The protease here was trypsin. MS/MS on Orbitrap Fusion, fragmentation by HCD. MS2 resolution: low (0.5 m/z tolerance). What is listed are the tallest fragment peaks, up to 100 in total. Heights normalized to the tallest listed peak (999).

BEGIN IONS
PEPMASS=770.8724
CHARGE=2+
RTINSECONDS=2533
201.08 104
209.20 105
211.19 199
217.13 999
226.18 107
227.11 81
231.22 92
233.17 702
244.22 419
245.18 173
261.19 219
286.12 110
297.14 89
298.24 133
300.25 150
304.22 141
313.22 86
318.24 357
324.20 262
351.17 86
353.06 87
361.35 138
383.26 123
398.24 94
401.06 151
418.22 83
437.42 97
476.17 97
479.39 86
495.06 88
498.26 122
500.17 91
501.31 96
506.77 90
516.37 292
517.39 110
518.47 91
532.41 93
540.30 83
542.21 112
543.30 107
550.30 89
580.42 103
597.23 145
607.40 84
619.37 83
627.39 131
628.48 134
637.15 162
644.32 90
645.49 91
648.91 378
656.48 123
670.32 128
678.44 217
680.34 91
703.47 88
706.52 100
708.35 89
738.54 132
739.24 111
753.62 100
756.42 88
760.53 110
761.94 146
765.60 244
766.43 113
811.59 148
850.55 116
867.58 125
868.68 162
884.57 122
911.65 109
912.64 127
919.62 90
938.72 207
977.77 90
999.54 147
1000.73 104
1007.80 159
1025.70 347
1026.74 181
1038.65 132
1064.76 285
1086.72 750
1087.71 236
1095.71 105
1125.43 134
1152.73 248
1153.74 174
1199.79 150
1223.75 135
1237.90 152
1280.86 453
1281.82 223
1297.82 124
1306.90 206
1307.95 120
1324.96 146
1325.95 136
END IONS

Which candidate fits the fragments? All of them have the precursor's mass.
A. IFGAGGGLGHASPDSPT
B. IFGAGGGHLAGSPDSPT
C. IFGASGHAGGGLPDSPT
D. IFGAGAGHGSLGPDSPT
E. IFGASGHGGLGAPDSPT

A - IFGAGGGLGHASPDSPT. Matched b and y ions per candidate: 18 for A, 15 for B, 15 for C, 14 for D and 15 for E.

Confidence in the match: 99%
Assignments: 217.13 y2, 233.17 a2, 261.19 b2, 300.25 b3-H2O, 304.22 y3, 318.24 b3, 361.35 a4, 516.37 y5, 517.39 y5+i, 532.41 a7, 761.94 p-H2O²⁺, 811.59 y8, 867.58 b10, 868.68 y9, 938.72 b11, 1025.70 b12, 1026.74 b12+i, 1038.65 y11, 1095.71 y12, 1152.73 y13, 1153.74 y13+i, 1223.75 y14, 1237.90 b14, 1280.86 y15, 1281.82 y15+i